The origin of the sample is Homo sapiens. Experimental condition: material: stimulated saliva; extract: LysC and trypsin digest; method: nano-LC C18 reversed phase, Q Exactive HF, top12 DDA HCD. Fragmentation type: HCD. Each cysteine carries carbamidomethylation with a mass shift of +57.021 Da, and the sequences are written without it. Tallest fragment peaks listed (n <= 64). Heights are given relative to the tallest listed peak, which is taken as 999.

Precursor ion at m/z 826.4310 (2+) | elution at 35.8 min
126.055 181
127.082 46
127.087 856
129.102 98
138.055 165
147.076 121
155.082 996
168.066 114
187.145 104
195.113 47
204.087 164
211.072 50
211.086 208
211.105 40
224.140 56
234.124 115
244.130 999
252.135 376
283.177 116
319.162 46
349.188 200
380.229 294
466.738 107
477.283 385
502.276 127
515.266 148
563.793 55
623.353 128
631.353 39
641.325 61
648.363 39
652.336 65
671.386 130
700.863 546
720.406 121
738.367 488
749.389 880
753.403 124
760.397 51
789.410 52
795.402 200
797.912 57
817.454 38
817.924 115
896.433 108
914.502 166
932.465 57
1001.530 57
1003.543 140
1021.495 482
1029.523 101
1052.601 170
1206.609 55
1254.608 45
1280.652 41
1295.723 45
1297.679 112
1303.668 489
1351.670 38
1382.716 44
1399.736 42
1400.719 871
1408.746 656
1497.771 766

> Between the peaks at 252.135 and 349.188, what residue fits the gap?
Observed 97.053, residue mass 97.053, matched to proline (P).

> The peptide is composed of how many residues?
Its length is 17 residues.

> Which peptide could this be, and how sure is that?
GPPPPGKPQ(+0.98)GPPPQGDK
Confidence: 0.99

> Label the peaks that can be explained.
a2 = 127.087, y1-H2O = 129.102, b2 = 155.082, int PP = 195.113, a3 = 224.140, b3-H2O = 234.124, y2-H2O = 244.130, b3 = 252.135, int PGK = 283.177, y3 = 319.162, b4 = 349.188, int PPGK = 380.229, int PPPGK = 477.283, b7 = 631.353, y6 = 641.325, y13++ = 652.336, y14++ = 700.863, y15++ = 749.389, y16-NH3++ = 789.410, y8 = 795.402, y16++ = 797.912, y10 = 1021.495, y12 = 1206.609, y13 = 1303.668, y14-H2O = 1382.716, y14 = 1400.719, y15 = 1497.771

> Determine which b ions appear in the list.
b2, b3, b4 and b7.